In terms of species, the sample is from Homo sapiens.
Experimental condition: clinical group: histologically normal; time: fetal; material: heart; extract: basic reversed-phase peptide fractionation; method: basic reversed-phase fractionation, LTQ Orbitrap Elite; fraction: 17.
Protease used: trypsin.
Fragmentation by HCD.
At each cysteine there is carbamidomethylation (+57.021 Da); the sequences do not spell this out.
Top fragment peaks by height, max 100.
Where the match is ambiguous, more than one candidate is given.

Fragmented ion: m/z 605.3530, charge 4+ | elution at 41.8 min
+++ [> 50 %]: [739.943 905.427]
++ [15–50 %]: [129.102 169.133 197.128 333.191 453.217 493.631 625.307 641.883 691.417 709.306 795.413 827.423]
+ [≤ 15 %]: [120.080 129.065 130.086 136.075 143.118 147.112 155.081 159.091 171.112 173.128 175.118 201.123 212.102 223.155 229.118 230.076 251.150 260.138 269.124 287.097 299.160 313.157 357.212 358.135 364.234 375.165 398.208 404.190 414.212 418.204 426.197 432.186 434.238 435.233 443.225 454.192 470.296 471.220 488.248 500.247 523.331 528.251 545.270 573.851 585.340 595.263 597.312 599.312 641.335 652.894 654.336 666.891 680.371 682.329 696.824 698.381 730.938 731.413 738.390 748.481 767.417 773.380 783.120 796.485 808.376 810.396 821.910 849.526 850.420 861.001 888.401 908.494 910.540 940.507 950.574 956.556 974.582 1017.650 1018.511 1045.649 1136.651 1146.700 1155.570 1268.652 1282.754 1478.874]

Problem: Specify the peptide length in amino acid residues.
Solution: Its length is 22 residues.

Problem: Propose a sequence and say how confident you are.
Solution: AGDNIKVEIPVLGRPKPTVTWK
Reliability: 0.99
Other contenders: none close

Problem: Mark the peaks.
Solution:
  739.94 y13^2
  827.42 b8
  641.88 y11^2
  169.13 int PV-CO
  691.42 y12^2
  493.63 y13^3
  333.19 y2
  129.10 y1-H2O
  197.13 int PV
  147.11 y1
  434.24 y3
  940.51 b9
  698.38 b7
  443.23 a5
  471.22 b5
  585.34 y10^2
  159.09 imm(W)
  358.14 b4
  470.30 int IKVE
  488.25 int TVTW
  171.11 int LG
  454.19 b5-NH3
  414.21 b8^2
  730.94 y13-H2O^2
  201.12 int TV
  910.54 y16^2
  130.09 y1-NH3
  173.13 int TV-CO
  731.41 y6
  783.12 y21^3
  599.31 b6
  523.33 int PVLGR
  680.37 b7-H2O
  129.07 b2
  1282.75 y11
  956.56 y8
  287.10 int GDN
  357.21 int KVE
  143.12 int LG-CO
  974.58 y17^2
  229.12 int VE
  861.00 y15^2
  810.40 b8-NH3
  796.49 y14^2
  1478.87 y13
  230.08 int DN

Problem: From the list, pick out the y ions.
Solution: y1, y2, y3, y6, y8, y10, y11, y12, y13, y14, y15, y16, y17 and y21.

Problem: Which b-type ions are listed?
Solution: b2, b4, b5, b6, b7, b8 and b9.

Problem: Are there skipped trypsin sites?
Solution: Yes, 1: after K6.

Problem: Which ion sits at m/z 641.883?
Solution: Identity of m/z 641.883: y11^2 - the last 11 residues (LGRPKPTVTWK), charge 2+.